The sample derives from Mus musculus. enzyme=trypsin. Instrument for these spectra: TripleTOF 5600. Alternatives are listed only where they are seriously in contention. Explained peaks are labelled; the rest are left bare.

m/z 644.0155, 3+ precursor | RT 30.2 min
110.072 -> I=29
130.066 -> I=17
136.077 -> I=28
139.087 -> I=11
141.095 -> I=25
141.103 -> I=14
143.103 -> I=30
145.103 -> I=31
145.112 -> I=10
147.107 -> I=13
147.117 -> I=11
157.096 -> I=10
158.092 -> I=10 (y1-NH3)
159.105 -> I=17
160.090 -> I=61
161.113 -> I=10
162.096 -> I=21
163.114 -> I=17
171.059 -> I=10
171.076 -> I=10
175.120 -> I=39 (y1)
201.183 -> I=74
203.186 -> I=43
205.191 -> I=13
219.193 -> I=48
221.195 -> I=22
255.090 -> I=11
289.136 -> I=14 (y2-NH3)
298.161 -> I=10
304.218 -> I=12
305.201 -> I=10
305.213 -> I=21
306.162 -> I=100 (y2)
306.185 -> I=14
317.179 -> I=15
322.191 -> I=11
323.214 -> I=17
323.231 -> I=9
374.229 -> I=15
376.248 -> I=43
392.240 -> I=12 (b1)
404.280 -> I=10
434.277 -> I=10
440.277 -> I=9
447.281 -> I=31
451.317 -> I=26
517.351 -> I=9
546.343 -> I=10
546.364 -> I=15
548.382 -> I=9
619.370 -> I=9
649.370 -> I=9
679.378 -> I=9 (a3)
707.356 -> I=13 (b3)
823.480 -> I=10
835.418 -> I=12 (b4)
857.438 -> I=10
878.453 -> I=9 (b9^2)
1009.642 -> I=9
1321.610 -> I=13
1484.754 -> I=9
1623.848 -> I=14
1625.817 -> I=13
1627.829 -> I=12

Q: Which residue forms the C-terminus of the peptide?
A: That is arginine (R).

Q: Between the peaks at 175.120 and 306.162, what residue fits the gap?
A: The separation is 131.042, consistent with methionine (M) at residue mass 131.040.

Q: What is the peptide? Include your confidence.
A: [+304.2054]-SWEQK[+304.2054]LEDMR, probability 99%

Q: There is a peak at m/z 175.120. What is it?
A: m/z 175.120 is labelled y1, which refers to the last residue (R), charge 1+.